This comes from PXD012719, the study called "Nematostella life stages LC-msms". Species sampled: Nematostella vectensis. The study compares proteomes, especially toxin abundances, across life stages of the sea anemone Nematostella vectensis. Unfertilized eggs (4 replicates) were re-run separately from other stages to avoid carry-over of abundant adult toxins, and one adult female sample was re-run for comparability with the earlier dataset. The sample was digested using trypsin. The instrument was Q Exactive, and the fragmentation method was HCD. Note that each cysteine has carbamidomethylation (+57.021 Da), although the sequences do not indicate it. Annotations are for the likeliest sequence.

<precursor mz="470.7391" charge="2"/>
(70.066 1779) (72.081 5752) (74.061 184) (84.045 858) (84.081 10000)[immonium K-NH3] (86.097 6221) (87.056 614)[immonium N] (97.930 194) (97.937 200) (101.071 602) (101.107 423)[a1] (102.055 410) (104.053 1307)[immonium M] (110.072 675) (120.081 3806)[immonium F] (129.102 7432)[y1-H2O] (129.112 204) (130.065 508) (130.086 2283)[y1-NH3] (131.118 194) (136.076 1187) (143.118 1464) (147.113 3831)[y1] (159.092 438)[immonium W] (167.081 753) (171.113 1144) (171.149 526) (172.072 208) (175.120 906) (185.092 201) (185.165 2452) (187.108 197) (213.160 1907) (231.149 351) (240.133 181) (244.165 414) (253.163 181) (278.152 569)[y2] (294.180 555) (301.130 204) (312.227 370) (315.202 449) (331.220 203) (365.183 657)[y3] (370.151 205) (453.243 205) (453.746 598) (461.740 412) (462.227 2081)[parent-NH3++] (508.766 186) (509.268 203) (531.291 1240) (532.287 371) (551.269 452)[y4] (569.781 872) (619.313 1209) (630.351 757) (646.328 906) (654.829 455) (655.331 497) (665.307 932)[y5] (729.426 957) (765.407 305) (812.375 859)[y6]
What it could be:
1) KFNWSMK | 99%
PTMs: none
Formula: C44H65N11O10S
Error: -0.0 ppm
Bonds covered: 6 of 6
Source protein: Ribosomal protein L37 (NEMVEDRAFT_v1g244518, A7SDI8)
Position in protein: 46-52
Taxon: Nematostella vectensis
Measured neutral mass: 939.464 Da
Order not shown by the fragments: none